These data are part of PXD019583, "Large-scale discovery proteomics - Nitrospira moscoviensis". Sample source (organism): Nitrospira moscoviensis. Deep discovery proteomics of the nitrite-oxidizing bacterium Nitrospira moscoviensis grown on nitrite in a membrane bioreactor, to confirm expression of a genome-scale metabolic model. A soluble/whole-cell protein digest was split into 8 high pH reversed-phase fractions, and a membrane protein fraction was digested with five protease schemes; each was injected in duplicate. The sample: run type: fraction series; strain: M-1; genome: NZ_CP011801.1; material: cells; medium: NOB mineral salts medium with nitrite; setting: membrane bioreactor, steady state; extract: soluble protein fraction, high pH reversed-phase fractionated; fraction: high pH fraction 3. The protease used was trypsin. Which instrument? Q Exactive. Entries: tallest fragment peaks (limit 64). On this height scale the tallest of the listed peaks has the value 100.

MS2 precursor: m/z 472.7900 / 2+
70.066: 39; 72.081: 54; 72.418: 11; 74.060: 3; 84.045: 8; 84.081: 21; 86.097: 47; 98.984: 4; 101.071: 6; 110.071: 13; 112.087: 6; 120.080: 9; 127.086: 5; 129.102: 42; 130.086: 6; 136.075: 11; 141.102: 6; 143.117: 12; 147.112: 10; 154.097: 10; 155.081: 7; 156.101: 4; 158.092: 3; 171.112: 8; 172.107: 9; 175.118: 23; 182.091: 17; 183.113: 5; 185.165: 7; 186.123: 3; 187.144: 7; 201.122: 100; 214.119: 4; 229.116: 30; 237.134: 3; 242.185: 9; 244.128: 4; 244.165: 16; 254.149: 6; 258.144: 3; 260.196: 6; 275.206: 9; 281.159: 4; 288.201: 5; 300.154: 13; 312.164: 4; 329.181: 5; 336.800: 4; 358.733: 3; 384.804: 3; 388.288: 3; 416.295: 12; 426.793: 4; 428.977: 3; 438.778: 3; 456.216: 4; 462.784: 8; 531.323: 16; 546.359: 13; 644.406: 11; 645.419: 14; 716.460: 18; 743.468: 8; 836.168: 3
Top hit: DIAVGTLKK, probability 99%
Modified residues: none | Chemical formula: C42H77N11O13 | Theoretical neutral mass: 943.5702 Da | Precursor mass error: -5.1 ppm | Backbone bonds with an ion: 6 of 8 | Protein: HEAT repeat domain-containing protein (NITMOv2_4497, A0A0K2GIV6) | Taxon: Nitrospira moscoviensis | Observed mass: 943.565 Da | Order taken from the database: D1-I2, G5-T6
Fragment matches:
70.066: 39 = n/a; 72.081: 54 = V immonium; 72.418: 11 = n/a; 74.060: 3 = T immonium; 84.045: 8 = n/a; 84.081: 21 = K-NH3 immonium; 86.097: 47 = L/I immonium; 98.984: 4 = n/a; 101.071: 6 = n/a; 110.071: 13 = n/a; 112.087: 6 = n/a; 120.080: 9 = n/a; 127.086: 5 = n/a; 129.102: 42 = y1-H2O; 130.086: 6 = y1-NH3; 136.075: 11 = n/a; 141.102: 6 = n/a; 143.117: 12 = int. AV-CO; 147.112: 10 = y1; 154.097: 10 = n/a; 155.081: 7 = n/a; 156.101: 4 = n/a; 158.092: 3 = n/a; 171.112: 8 = int. AV; 172.107: 9 = n/a; 175.118: 23 = n/a; 182.091: 17 = n/a; 183.113: 5 = n/a; 185.165: 7 = n/a; 186.123: 3 = n/a; 187.144: 7 = n/a; 201.122: 100 = a2; 214.119: 4 = n/a; 229.116: 30 = b2; 237.134: 3 = n/a; 242.185: 9 = int. LK; 244.128: 4 = n/a; 244.165: 16 = n/a; 254.149: 6 = n/a; 258.144: 3 = int. VGT; 260.196: 6 = n/a; 275.206: 9 = y2; 281.159: 4 = n/a; 288.201: 5 = n/a; 300.154: 13 = b3; 312.164: 4 = n/a; 329.181: 5 = int. AVGT; 336.800: 4 = n/a; 358.733: 3 = y7^2; 384.804: 3 = n/a; 388.288: 3 = y3; 416.295: 12 = n/a; 426.793: 4 = n/a; 428.977: 3 = n/a; 438.778: 3 = n/a; 456.216: 4 = n/a; 462.784: 8 = n/a; 531.323: 16 = n/a; 546.359: 13 = y5; 644.406: 11 = n/a; 645.419: 14 = y6; 716.460: 18 = y7; 743.468: 8 = n/a; 836.168: 3 = n/a